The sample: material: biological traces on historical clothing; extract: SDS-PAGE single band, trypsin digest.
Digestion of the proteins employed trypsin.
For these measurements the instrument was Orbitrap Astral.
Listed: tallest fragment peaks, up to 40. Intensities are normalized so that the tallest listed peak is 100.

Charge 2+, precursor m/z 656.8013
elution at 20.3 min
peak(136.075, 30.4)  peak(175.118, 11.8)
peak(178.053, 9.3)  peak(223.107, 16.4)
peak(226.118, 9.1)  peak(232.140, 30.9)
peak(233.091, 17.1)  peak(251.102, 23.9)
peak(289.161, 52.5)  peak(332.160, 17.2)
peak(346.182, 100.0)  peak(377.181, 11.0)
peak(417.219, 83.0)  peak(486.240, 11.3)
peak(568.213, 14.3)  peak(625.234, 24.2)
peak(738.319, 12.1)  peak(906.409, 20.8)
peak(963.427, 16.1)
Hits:
  YSVGPALGC[+47.9847]AGGGR | fairly confident, 90%
Calculated monoisotopic mass: 1311.5877 Da | Precursor error: +0.2 ppm | Bonds covered: 11 of 13 | Residues the ladder does not order: Y1-S2, P5-A6
Identified fragments:
peak(136.075, 30.4)[imm(Y)]  peak(175.118, 11.8)[y1]
peak(178.053, 9.3)[?]  peak(223.107, 16.4)[a2]
peak(226.118, 9.1)[internal-GPA]  peak(232.140, 30.9)[y2]
peak(233.091, 17.1)[b2-H2O]  peak(251.102, 23.9)[b2]
peak(289.161, 52.5)[y3]  peak(332.160, 17.2)[b3-H2O]
peak(346.182, 100.0)[y4]  peak(377.181, 11.0)[?]
peak(417.219, 83.0)[y5]  peak(486.240, 11.3)[?]
peak(568.213, 14.3)[y6]  peak(625.234, 24.2)[y7]
peak(738.319, 12.1)[y8]  peak(906.409, 20.8)[y10]
peak(963.427, 16.1)[y11]